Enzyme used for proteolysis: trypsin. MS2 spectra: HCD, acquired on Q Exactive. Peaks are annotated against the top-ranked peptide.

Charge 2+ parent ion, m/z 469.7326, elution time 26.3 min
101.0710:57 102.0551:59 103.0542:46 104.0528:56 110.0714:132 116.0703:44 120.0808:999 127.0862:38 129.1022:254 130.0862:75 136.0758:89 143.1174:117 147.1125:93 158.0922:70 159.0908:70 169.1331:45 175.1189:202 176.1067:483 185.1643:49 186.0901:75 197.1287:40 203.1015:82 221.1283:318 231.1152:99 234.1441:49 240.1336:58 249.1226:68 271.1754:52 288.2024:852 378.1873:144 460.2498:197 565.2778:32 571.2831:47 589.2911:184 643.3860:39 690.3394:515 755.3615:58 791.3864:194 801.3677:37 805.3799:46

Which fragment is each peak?
175.1189 -> y(1) +R | 288.2024 -> y(2) +L | 460.2498 -> y(4) +GD | 589.2911 -> y(5) +E | 690.3394 -> y(6) +T | 791.3864 -> y(7) +T | 249.1226 -> b(2) +FT | 158.0922 -> y(1)-NH3 | 271.1754 -> y(2)-NH3 | 571.2831 -> y(5)-H2O | 231.1152 -> b(2)-H2O | 221.1283 -> a(2) | 203.1015 -> internal-TT | 102.0551 -> imm(E) | 120.0808 -> imm(F)

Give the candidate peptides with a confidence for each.
FTTEGDLR
Estimated confidence: 0.99
Also possible: none found

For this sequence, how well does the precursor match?
Error in ppm: +0.1 (calculated m/z 469.7325).